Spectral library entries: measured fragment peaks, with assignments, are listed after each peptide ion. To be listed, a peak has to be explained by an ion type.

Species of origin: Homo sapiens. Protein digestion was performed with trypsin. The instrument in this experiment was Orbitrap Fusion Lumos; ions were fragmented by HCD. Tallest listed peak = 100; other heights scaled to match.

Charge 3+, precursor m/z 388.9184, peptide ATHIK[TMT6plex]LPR
110.0713|67% = imm. H
145.0972|6% = a2
158.0925|5% = y1-17
175.1190|22% = y1
221.1033|6% = int TH-18
223.1554|23% = int HI-28
230.1705|33% = whole tag
239.1140|10% = int TH
251.1504|8% = int HI
255.1454|21% = y2-17
272.1720|16% = y2
292.1405|5% = b3-18
310.1515|8% = b3
331.5577|17% = y6^3
368.2306|3% = y3-17
371.7612|55% = y4^2
385.2567|10% = y3
428.3033|100% = y5^2
443.3549|6% = int IK[TMT6plex]-28
471.3495|22% = int IK[TMT6plex]
496.8327|19% = y6^2
547.3564|4% = y7^2
742.5151|3% = y4
855.5927|2% = y5
Est. probability: 99%